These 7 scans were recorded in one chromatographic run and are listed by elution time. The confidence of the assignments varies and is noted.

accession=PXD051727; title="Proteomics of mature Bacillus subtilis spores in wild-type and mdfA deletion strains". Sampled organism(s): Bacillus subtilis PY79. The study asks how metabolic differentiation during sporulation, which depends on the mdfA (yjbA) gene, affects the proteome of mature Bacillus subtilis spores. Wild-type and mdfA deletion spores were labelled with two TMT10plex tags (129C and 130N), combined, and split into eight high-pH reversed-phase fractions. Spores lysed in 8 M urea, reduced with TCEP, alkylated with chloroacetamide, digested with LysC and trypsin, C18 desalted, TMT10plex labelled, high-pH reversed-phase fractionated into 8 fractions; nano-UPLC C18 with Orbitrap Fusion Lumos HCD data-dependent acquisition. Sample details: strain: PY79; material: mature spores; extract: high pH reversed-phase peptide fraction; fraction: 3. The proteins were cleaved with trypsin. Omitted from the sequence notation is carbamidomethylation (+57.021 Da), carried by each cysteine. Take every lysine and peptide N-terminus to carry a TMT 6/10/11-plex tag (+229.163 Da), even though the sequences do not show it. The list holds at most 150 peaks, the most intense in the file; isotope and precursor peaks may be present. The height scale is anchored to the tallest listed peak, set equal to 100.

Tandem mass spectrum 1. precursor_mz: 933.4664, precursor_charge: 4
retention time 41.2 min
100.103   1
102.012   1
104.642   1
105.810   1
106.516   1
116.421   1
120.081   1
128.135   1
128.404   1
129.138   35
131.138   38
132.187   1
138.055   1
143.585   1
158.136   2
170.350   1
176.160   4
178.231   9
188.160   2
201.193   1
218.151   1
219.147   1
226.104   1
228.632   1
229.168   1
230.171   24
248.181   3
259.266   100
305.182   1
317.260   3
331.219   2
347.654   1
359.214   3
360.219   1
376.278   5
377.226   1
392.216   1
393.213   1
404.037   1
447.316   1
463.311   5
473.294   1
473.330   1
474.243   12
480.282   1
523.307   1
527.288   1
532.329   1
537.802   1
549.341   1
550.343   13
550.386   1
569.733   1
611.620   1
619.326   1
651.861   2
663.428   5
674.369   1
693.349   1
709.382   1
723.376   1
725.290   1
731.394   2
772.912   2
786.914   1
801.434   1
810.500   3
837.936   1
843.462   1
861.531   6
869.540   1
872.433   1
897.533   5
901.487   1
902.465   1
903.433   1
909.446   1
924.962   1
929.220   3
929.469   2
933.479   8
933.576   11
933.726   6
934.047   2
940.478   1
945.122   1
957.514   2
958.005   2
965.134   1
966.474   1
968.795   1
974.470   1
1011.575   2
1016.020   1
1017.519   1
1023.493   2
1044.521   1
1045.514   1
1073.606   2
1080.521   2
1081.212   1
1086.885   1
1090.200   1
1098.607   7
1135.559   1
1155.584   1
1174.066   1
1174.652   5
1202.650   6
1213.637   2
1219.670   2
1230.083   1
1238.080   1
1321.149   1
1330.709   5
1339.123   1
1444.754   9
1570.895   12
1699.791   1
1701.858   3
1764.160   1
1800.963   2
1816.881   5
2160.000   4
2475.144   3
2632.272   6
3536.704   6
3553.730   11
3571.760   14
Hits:
* EDQKNEQNQEDNN[Deamidated]DKDSNSFISSK 0.40
* EDQKNEQNQEDNNDKDSNSFISSK picked at isotope +1 0.30
* EDQKNEQNQEDN[Deamidated]NDKDSNSFISSK 0.25
What each peak is, assuming the first:
| m/z | ion |
|---|---|
| 376.28 | y1+ |
| 463.31 | y2+ |
| 550.34 | y3+ |
| 663.43 | y4+ |
| 810.50 | y5+ |
| 897.53 | y6+ |
| 1011.58 | y7+ |
| 1098.61 | y8+ |
| 1213.64 | y9+ |
| 1570.90 | y10+ |
| 843.46 | y11++ |
| 1800.96 | y12+ |
| 958.01 | y13++ |
| 359.21 | b1+ |
| 474.24 | b2+ |
| 480.28 | b4++ |
| 1073.61 | b5+ |
| 1202.65 | b6+ |
| 1330.71 | b7+ |
| 1444.75 | b8+ |
| 786.91 | b9++ |
| 1701.86 | b10+ |
| 1816.88 | b11+ |
| 974.47 | b19+++ |
| 1090.20 | b22+++ |
| 532.33 | y3-H2O+ |
| 1135.56 | y16-NH3++ |
| 331.22 | a1+ |
| 1174.65 | a6+ |
| 929.22 | precursor-NH3++++ |
| 933.48 | precursor++++ |
| 674.37 | KDSN internal |
| 120.08 | immonium F |
| 230.17 | intact tag |
| 128.14 | reporter |
| 129.14 | reporter |
| 131.14 | reporter |
| 360.22 | b1+ iso1 |
| 929.47 | precursor-NH3++++ iso1 |
| 933.73 | precursor++++ iso1 |

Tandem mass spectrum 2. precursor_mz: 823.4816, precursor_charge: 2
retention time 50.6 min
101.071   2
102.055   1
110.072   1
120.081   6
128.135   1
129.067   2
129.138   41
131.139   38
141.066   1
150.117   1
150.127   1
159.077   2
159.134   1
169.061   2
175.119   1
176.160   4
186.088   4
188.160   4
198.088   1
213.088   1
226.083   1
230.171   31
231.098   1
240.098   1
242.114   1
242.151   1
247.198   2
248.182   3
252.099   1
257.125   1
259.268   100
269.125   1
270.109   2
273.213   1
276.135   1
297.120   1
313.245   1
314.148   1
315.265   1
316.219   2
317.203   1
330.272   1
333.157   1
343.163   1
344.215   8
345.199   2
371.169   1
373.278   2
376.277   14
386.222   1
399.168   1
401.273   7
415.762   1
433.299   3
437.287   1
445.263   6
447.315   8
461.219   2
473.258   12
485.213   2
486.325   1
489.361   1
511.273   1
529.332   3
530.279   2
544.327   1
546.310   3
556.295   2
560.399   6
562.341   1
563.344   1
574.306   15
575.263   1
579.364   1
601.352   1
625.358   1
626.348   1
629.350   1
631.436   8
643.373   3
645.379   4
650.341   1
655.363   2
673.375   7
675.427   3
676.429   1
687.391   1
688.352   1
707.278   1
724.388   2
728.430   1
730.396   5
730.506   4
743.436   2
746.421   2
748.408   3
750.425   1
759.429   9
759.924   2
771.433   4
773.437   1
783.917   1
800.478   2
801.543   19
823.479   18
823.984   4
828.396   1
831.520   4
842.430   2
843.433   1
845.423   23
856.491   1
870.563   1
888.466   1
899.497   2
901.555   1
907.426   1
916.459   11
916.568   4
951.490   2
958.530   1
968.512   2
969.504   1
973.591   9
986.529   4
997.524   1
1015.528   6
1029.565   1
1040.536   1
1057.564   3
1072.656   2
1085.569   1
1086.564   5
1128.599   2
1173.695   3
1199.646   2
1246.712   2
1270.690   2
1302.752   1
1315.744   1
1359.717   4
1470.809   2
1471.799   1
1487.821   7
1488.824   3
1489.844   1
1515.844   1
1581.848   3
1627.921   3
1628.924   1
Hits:
* NETVGN[Deamidated]AVALAK 0.99
Chemical formula: C66[13C]8H126N16[15N]2O23
Order not shown by the fragments: none
What each peak is:
| m/z | ion |
|---|---|
| 376.28 | y1+ |
| 447.32 | y2+ |
| 560.40 | y3+ |
| 631.44 | y4+ |
| 730.51 | y5+ |
| 801.54 | y6+ |
| 401.27 | y6++ |
| 916.57 | y7+ |
| 973.59 | y8+ |
| 1072.66 | y9+ |
| 1302.75 | y11+ |
| 344.22 | b1+ |
| 473.26 | b2+ |
| 574.31 | b3+ |
| 673.38 | b4+ |
| 730.40 | b5+ |
| 845.42 | b6+ |
| 916.46 | b7+ |
| 1015.53 | b8+ |
| 1086.56 | b9+ |
| 1199.65 | b10+ |
| 1270.69 | b11+ |
| 556.30 | b3-H2O+ |
| 655.36 | b4-H2O+ |
| 828.40 | b6-NH3+ |
| 997.52 | b8-H2O+ |
| 316.22 | a1+ |
| 445.26 | a2+ |
| 546.31 | a3+ |
| 645.38 | a4+ |
| 888.47 | a7+ |
| 823.48 | precursor++ |
| 213.09 | ET-H2O internal |
| 231.10 | ET internal |
| 242.15 | AVA internal |
| 343.16 | VGN[Deamidated]A internal |
| 102.06 | immonium E |
| 230.17 | intact tag |
| 128.14 | reporter |
| 129.14 | reporter |
| 131.14 | reporter |
| 823.98 | precursor++ iso1 |

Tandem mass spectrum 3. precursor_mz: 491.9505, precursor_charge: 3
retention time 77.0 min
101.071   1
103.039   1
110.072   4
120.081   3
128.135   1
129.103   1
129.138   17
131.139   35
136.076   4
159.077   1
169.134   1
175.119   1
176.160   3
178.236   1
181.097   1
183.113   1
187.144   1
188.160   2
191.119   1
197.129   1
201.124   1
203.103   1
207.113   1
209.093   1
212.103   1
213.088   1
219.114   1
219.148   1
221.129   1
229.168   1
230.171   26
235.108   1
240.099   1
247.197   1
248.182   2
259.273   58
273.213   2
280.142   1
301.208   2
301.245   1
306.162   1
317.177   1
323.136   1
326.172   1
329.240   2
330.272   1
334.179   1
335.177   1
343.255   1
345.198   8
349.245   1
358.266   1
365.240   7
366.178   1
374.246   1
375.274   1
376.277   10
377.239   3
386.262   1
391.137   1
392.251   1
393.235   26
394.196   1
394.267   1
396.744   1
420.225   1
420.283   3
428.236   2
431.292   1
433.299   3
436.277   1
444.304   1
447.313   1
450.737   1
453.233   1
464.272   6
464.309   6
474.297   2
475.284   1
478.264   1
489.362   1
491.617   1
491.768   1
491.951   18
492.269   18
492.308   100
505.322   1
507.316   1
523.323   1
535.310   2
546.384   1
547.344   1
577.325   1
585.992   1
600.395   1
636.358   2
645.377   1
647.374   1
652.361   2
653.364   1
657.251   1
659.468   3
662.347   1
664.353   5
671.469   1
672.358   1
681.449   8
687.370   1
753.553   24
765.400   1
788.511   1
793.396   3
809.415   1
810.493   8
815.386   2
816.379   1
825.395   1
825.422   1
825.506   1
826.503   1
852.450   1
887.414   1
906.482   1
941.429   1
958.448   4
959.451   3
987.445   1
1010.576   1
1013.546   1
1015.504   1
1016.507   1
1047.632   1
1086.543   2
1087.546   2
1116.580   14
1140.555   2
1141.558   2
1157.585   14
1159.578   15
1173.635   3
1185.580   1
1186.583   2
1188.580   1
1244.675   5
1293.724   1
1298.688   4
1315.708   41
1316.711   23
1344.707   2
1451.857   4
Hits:
* AYAEELLGK with a sodium ion in place of a proton (+21.982 Da) (unlocalised) 0.40
* other 0.60
What each peak is:
| m/z | ion |
|---|---|
| 376.28 | y1+ |
| 433.30 | y2+ |
| 546.38 | y3+ |
| 659.47 | y4+ |
| 810.49 | y5+ |
| 1010.58 | y7+ |
| 1173.64 | y8+ |
| 301.21 | b1+ |
| 464.27 | b2+ |
| 535.31 | b3+ |
| 664.35 | b4+ |
| 358.27 | y1-H2O+ |
| 396.74 | y5-H2O++ |
| 273.21 | a1+ |
| 436.28 | a2+ |
| 507.32 | a3+ |
| 636.36 | a4+ |
| 491.95 | precursor+++ |
| 136.08 | immonium Y |
| 230.17 | intact tag |
| 128.14 | reporter |
| 129.14 | reporter |
| 131.14 | reporter |

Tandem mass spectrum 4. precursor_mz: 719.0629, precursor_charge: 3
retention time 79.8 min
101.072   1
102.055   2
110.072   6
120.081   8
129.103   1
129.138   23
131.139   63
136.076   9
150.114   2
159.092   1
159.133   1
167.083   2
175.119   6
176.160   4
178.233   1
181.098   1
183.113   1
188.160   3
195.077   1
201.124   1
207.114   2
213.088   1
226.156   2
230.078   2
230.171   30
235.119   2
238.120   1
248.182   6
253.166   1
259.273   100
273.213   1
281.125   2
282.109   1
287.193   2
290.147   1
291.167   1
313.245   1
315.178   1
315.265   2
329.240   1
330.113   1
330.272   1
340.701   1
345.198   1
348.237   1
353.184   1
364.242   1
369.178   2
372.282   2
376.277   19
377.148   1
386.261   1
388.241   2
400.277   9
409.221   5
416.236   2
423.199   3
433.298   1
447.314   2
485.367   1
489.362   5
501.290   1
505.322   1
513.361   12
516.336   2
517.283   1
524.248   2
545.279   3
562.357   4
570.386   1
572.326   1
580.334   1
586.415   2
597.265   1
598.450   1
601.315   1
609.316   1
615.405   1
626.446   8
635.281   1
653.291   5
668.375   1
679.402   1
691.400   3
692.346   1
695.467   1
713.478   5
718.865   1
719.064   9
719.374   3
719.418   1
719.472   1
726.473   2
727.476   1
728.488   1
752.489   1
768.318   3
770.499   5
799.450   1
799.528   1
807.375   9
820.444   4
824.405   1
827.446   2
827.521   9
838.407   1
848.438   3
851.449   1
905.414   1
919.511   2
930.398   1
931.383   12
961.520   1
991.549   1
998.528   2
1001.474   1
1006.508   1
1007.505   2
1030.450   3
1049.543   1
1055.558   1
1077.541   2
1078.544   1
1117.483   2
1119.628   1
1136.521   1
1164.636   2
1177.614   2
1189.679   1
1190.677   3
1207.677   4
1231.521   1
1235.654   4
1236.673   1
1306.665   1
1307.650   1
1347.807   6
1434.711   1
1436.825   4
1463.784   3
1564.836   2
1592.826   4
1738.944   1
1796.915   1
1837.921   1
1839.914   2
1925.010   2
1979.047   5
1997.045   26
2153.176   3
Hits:
* GEEFDKAVEEWK picked at isotope +1 0.99
Chemical formula: C90[13C]12H155N18[15N]3O29
Order not shown by the fragments: none
What each peak is:
| m/z | ion |
|---|---|
| 376.28 | y1+ |
| 562.36 | y2+ |
| 691.40 | y3+ |
| 820.44 | y4+ |
| 919.51 | y5+ |
| 1347.81 | y7+ |
| 1738.94 | y10+ |
| 287.19 | b1+ |
| 416.24 | b2+ |
| 545.28 | b3+ |
| 692.35 | b4+ |
| 807.38 | b5+ |
| 1164.64 | b6+ |
| 1463.78 | b9+ |
| 1592.83 | b10+ |
| 388.24 | a2+ |
| 517.28 | a3+ |
| 1564.84 | a10+ |
| 102.06 | immonium E |
| 120.08 | immonium F |
| 159.09 | immonium W |
| 230.17 | intact tag |
| 129.14 | reporter |
| 131.14 | reporter |

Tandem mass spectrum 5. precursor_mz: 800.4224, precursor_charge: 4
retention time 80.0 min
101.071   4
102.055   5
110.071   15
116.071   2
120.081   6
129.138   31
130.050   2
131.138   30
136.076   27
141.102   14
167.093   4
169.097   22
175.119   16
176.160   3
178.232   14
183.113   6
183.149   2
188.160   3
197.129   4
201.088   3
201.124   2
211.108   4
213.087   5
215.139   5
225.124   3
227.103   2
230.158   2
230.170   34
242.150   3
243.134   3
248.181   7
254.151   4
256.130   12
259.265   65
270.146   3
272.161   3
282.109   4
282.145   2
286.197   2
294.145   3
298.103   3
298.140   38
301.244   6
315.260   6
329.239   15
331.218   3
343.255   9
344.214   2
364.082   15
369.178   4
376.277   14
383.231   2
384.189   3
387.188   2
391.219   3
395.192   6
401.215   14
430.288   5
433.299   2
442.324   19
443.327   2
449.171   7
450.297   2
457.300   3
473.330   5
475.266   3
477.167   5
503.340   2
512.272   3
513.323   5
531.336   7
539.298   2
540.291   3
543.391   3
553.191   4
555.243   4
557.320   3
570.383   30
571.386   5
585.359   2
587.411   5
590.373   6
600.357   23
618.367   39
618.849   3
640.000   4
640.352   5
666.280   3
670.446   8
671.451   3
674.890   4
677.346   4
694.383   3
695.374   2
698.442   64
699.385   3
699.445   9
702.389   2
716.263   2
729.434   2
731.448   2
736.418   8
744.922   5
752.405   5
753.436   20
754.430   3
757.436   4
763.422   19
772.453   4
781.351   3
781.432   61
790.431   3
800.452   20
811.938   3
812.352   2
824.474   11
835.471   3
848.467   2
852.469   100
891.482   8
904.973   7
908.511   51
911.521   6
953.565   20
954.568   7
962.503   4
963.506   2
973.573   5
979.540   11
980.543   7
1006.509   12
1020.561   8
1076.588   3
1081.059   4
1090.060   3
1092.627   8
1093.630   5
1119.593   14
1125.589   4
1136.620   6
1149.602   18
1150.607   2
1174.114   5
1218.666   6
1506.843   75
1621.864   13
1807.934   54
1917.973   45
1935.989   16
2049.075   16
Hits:
* ISTSYAPAEIQGEDGTIVIDTIHRPER picked at isotope +1 0.95
Chemical formula: C136[13C]4H226N37[15N]O47
Order not shown by the fragments: P7-A8, G12-E13, G15-T16, I17-V18, T21-I22, P25-E26
What each peak is:
| m/z | ion |
|---|---|
| 175.12 | y1+ |
| 401.22 | y3+ |
| 557.32 | y4+ |
| 694.38 | y5+ |
| 908.51 | y7+ |
| 512.27 | y8++ |
| 1136.62 | y9+ |
| 674.89 | y11++ |
| 1506.84 | y13+ |
| 1621.86 | y14+ |
| 1807.93 | y16+ |
| 1935.99 | y17+ |
| 2049.08 | y18+ |
| 343.26 | b1+ |
| 430.29 | b2+ |
| 531.34 | b3+ |
| 618.37 | b4+ |
| 781.43 | b5+ |
| 852.47 | b6+ |
| 1020.56 | b8+ |
| 1149.60 | b9+ |
| 384.19 | y3-NH3+ |
| 540.29 | y4-NH3+ |
| 677.35 | y5-NH3+ |
| 790.43 | y6-NH3+ |
| 891.48 | y7-NH3+ |
| 1006.51 | y8-NH3+ |
| 1119.59 | y9-NH3+ |
| 1218.67 | y10-NH3+ |
| 744.92 | y13-H2O++ |
| 1917.97 | y17-H2O+ |
| 1081.06 | y19-NH3++ |
| 513.32 | b3-H2O+ |
| 600.36 | b4-H2O+ |
| 763.42 | b5-H2O+ |
| 315.26 | a1+ |
| 503.34 | a3+ |
| 590.37 | a4+ |
| 753.44 | a5+ |
| 824.47 | a6+ |
| 141.10 | AP-CO internal |
| 169.10 | AP internal |
| 197.13 | TI-H2O internal |
| 201.09 | AE internal |
| 215.14 | TI internal |
| 225.12 | EI-H2O internal |
| 227.10 | PE internal |
| 242.15 | IQ internal |
| 243.13 | EI internal |
| 254.15 | GTI-H2O internal |
| 272.16 | GTI internal |
| 298.14 | PAE internal |
| 369.18 | APAE internal |
| 387.19 | DGTI internal |
| 391.22 | HRP internal |
| 101.07 | immonium Q |
| 102.06 | immonium E |
| 110.07 | immonium H |
| 136.08 | immonium Y |
| 230.17 | intact tag |
| 129.14 | reporter |
| 131.14 | reporter |
| 1150.61 | b9+ iso1 |

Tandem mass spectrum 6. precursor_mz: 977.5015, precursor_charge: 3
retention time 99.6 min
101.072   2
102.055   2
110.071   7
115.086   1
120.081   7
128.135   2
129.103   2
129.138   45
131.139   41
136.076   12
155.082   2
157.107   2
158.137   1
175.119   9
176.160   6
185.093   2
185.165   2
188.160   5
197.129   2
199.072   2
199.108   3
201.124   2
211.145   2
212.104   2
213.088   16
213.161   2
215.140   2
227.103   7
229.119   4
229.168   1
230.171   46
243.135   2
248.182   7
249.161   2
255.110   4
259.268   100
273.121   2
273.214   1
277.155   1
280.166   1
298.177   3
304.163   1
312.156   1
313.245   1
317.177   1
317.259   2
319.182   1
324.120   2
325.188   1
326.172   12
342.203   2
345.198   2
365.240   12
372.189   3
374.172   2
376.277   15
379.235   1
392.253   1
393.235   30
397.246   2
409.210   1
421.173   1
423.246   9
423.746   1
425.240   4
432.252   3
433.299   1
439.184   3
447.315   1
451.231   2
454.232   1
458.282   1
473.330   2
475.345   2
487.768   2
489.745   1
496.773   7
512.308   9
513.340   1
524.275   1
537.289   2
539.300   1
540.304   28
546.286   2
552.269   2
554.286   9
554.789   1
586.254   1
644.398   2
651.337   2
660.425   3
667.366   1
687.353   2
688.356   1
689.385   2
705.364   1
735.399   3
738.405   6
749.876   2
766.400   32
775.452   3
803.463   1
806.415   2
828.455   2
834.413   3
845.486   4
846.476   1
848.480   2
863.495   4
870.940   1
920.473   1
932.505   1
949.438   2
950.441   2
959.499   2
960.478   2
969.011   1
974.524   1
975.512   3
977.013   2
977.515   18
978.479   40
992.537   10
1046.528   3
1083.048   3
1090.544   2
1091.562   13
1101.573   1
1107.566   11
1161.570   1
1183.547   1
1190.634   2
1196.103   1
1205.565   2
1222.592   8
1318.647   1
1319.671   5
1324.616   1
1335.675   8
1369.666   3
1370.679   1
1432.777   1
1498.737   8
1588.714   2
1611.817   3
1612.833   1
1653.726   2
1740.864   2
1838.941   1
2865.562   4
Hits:
* YFPEPDLVELYIDDEW[Oxidation]KER 0.90
Chemical formula: C131[13C]8H202N26[15N]2O41
Order not shown by the fragments: P3-E4, P5-L7, W16-K17
What each peak is:
| m/z | ion |
|---|---|
| 175.12 | y1+ |
| 304.16 | y2+ |
| 863.50 | y4+ |
| 432.25 | y4++ |
| 992.54 | y5+ |
| 496.77 | y5++ |
| 1107.57 | y6+ |
| 554.29 | y6++ |
| 1222.59 | y7+ |
| 1335.68 | y8+ |
| 1498.74 | y9+ |
| 749.88 | y9++ |
| 1611.82 | y10+ |
| 806.42 | y10++ |
| 1740.86 | y11+ |
| 870.94 | y11++ |
| 920.47 | y12++ |
| 1083.05 | y15++ |
| 1196.10 | y17++ |
| 393.24 | b1+ |
| 540.30 | b2+ |
| 766.40 | b4+ |
| 1091.56 | b7+ |
| 1190.63 | b8+ |
| 1319.67 | b9+ |
| 157.11 | y1-H2O+ |
| 644.40 | y3-NH3+ |
| 845.49 | y4-H2O+ |
| 846.48 | y4-NH3+ |
| 423.25 | y4-H2O++ |
| 974.52 | y5-H2O+ |
| 975.51 | y5-NH3+ |
| 487.77 | y5-H2O++ |
| 1090.54 | y6-NH3+ |
| 1205.57 | y7-NH3+ |
| 1318.65 | y8-NH3+ |
| 960.48 | b6-H2O+ |
| 365.24 | a1+ |
| 512.31 | a2+ |
| 738.41 | a4+ |
| 185.09 | PD-CO internal |
| 185.17 | LV-CO internal |
| 199.11 | PE-CO internal |
| 201.12 | DL-CO internal |
| 213.09 | PD internal |
| 213.16 | LV internal |
| 215.14 | EL-CO internal |
| 227.10 | PE internal |
| 229.12 | DL internal |
| 243.14 | EL internal |
| 249.16 | LY-CO internal |
| 277.16 | LY internal |
| 326.17 | PDL internal |
| 342.20 | LVE internal |
| 374.17 | FPE internal |
| 425.24 | PDLV internal |
| 439.18 | PEPD internal |
| 552.27 | PEPDL internal |
| 651.34 | PEPDLV internal |
| 667.37 | PDLVEL internal |
| 689.39 | EW[Oxidation]K internal |
| 102.06 | immonium E |
| 120.08 | immonium F |
| 136.08 | immonium Y |
| 230.17 | intact tag |
| 128.14 | reporter |
| 129.14 | reporter |
| 131.14 | reporter |
| 423.75 | y4-H2O++ iso1 |
| 554.79 | y6++ iso1 |
| 1612.83 | y10+ iso1 |

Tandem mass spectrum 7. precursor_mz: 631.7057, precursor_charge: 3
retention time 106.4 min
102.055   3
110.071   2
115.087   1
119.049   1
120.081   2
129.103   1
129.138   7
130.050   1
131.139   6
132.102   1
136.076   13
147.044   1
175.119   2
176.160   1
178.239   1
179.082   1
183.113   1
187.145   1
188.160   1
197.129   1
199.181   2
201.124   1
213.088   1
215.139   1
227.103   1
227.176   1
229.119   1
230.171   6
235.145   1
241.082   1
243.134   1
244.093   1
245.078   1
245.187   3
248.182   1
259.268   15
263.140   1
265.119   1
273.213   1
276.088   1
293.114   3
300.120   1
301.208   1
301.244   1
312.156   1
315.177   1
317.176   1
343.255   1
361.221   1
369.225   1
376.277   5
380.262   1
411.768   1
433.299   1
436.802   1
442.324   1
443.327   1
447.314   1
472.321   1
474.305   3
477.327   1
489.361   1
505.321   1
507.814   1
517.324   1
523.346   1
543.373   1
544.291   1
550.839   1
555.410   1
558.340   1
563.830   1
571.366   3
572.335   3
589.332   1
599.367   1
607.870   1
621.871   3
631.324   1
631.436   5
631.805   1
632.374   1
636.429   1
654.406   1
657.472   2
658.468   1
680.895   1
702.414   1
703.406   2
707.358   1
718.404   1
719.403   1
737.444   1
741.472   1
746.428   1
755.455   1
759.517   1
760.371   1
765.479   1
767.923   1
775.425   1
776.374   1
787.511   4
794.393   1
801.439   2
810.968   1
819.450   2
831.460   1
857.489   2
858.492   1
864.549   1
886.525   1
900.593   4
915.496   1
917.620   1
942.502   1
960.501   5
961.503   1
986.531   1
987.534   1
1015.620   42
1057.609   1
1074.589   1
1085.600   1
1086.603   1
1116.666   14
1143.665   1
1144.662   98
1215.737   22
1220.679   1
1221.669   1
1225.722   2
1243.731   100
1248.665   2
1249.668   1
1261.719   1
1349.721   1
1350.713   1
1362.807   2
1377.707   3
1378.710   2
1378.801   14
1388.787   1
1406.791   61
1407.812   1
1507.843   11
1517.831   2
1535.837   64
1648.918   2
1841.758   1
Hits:
* AKELN[Deamidated]EVYELLL 0.99
Chemical formula: C82[13C]8H147N15[15N]2O26
Order not shown by the fragments: K2-E3
What each peak is:
| m/z | ion |
|---|---|
| 132.10 | y1+ |
| 245.19 | y2+ |
| 301.21 | b1+ |
| 787.51 | b3+ |
| 900.59 | b4+ |
| 1015.62 | b5+ |
| 1144.66 | b6+ |
| 1243.73 | b7+ |
| 1406.79 | b8+ |
| 1535.84 | b9+ |
| 1648.92 | b10+ |
| 227.18 | y2-H2O+ |
| 563.83 | b6-H2O++ |
| 1225.72 | b7-H2O+ |
| 1388.79 | b8-H2O+ |
| 1517.83 | b9-H2O+ |
| 273.21 | a1+ |
| 759.52 | a3+ |
| 1116.67 | a6+ |
| 1215.74 | a7+ |
| 1378.80 | a8+ |
| 1507.84 | a9+ |
| 201.12 | LN[Deamidated]-CO internal |
| 215.14 | EL-CO internal |
| 229.12 | LN[Deamidated] internal |
| 235.15 | VY-CO internal |
| 243.13 | EL internal |
| 245.08 | N[Deamidated]E internal |
| 263.14 | VY internal |
| 265.12 | YE-CO internal |
| 293.11 | YE internal |
| 102.06 | immonium E |
| 136.08 | immonium Y |
| 230.17 | intact tag |
| 129.14 | reporter |
| 131.14 | reporter |